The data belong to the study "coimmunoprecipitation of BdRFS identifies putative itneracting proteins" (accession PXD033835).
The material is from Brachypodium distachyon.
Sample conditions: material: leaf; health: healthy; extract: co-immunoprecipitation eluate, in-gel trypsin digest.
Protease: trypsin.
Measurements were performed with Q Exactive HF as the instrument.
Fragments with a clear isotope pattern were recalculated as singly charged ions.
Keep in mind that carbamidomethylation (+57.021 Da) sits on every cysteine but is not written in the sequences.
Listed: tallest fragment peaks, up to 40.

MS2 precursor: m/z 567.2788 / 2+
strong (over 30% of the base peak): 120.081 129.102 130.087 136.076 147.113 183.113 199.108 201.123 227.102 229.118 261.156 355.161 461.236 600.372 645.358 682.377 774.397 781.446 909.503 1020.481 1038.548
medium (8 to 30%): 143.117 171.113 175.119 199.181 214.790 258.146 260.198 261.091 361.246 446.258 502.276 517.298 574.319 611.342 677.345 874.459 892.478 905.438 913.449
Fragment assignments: 147.113 = y1 | 261.156 = y2 | 461.236 = y4 | 574.319 = y5 | 645.358 = y6 | 774.397 = y7 | 905.438 = y8 | 229.118 = b2 | 129.102 = y1-H2O | 130.087 = y1-NH3 | 201.123 = a2
Assignment: LDMEAIAENK, probability 0.99
Modified residues: none; Molecular formula: C47H80N12O18S; Calculated monoisotopic mass: 1132.5434 Da; Precursor error: -0.3 ppm; Matched intensity: 36%; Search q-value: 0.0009; Source protein: Aldose 1-epimerase (LOC100837094, I1I2W4); Residues: 149-158; Observed mass: 1132.543 Da; Order not fixed by the main ion series: L1-D2, A7-E8